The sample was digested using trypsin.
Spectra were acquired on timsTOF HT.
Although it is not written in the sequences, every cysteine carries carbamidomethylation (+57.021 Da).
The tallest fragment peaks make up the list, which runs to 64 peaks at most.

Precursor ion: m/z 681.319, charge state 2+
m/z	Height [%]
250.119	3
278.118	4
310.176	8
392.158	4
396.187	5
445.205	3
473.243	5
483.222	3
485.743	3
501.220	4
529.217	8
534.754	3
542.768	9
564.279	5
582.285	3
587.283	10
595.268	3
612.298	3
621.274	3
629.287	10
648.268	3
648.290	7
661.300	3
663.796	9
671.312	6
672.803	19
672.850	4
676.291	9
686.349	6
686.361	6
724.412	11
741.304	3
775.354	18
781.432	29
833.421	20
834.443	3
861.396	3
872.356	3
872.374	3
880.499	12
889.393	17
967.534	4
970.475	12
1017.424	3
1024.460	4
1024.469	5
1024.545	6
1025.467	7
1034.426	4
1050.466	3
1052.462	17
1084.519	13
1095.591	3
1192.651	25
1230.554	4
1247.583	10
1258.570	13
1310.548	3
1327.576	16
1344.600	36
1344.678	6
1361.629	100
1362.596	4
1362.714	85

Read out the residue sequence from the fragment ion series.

The precursor at m/z 681.319, charge 2+, has a neutral mass of 1360.623 Da.

The y ladder begins at 19.018 (water plus a proton) and is read from the C-terminus:
y2 310.176: +291.158 = perhaps K + Y (order unknown)
y3 473.243: +163.067 = Y
y4 587.283: +114.040 = N
y5 686.349: +99.066 = V
y6 833.421: +147.072 = F
y7 970.475: +137.054 = H
y8 1084.519: +114.044 = N
y9 1247.583: +163.064 = Y
Final y -> MH+: 114.05 = N

Take a proton (1.007) as the start and read the b series from the N-terminus:
b2 278.118: +277.111 = perhaps N + Y (order unknown)
b3 392.158: +114.040 = N
b4 529.217: +137.059 = H
b5 676.291: +147.074 = F
b6 775.354: +99.063 = V
b7 889.393: +114.039 = N
b8 1052.462: +163.069 = Y
Going from the last b ion to the whole peptide (MH+ minus water): 291.16 = perhaps K + Y (order unknown)

Together the steps give NYNHFVNY<291.158>, with each open stretch written as its mass.

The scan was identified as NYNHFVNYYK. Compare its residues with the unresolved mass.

Gap 291.158 -> YK (291.158)
Total: 1360.620 Da calculated, 1360.623 Da from the precursor.

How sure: 99%
Assigned peaks:
ion	m/z
a2+	250.12
b2+	278.12
y2+	310.18
b3+	392.16
b7++	445.21
y3+	473.24
y7++	485.74
a4+	501.22
b4+	529.22
y8++	542.77
y4+	587.28
a5+	648.29
prec-NH3++	672.80
b5+	676.29
y5+	686.35
b6+	775.35
y6+	833.42
b7-NH3+	872.37
b7+	889.39
y7+	970.48
a8+	1024.47
a8+ isotope	1025.47
b8+	1052.46
y8+	1084.52
y9-NH3+	1230.55
y9+	1247.58
prec+	1361.63